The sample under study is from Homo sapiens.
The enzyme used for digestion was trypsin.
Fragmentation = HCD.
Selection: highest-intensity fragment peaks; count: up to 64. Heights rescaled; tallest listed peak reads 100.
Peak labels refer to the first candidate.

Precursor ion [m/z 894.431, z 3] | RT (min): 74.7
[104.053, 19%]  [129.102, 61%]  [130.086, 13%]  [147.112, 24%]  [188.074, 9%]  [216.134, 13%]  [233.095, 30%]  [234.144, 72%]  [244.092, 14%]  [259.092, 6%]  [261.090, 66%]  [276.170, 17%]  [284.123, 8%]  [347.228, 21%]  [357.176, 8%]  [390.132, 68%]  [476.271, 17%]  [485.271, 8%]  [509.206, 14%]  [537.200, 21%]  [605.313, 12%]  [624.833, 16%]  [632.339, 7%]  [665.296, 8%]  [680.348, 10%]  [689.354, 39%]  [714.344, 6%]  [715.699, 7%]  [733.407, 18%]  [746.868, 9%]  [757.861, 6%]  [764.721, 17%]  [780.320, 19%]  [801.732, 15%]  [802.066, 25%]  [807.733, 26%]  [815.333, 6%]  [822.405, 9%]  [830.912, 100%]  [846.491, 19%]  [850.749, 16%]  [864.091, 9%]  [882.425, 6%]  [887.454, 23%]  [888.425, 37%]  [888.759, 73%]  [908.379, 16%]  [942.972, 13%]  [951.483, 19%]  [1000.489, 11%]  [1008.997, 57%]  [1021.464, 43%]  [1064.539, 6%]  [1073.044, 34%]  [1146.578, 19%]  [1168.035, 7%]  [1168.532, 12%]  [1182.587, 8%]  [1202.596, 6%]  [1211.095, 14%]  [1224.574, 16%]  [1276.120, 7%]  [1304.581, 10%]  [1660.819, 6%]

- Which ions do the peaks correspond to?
  M immonium at 104.053; y1-H2O+ at 129.102; y1-NH3+ at 130.086; y1+ at 147.112; y2-H2O+ at 216.134; a2+ at 233.095; y2+ at 234.144; int DQ at 244.092; int EE at 259.092; b2+ at 261.090; int FK at 276.170; int PAD at 284.123; y3+ at 347.228; int DQL at 357.176; b3+ at 390.132; y4+ at 476.271; int KDQL at 485.271; a4+ at 509.206; b4+ at 537.200; y5+ at 605.313; y10++ at 624.833; b5+ at 665.296; y11-H2O++ at 680.348; y11++ at 689.354; y6+ at 733.407; y12++ at 746.868; y19+++ at 764.721; b6+ at 780.320; y20+++ at 807.733; y14-NH3++ at 822.405; y14++ at 830.912; y7+ at 846.491; y21+++ at 850.749; y15++ at 887.454; precursor-H2O+++ at 888.425; precursor-NH3+++ at 888.759; b7+ at 908.379; y16-NH3++ at 942.972; y16++ at 951.483; y17-NH3++ at 1000.489; y17++ at 1008.997; b8+ at 1021.464; y18-NH3++ at 1064.539; y18++ at 1073.044; y19++ at 1146.578; b19++ at 1168.035; b19++ 13C at 1168.532; y20-NH3++ at 1202.596; y20++ at 1211.095; b20++ at 1224.574; b11+ at 1304.581; y14+ at 1660.819

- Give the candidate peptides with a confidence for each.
  MEEFKDQLPADEC(+57.02)NKLKEEISK
Match confidence: 99%
Lower-ranked matches: none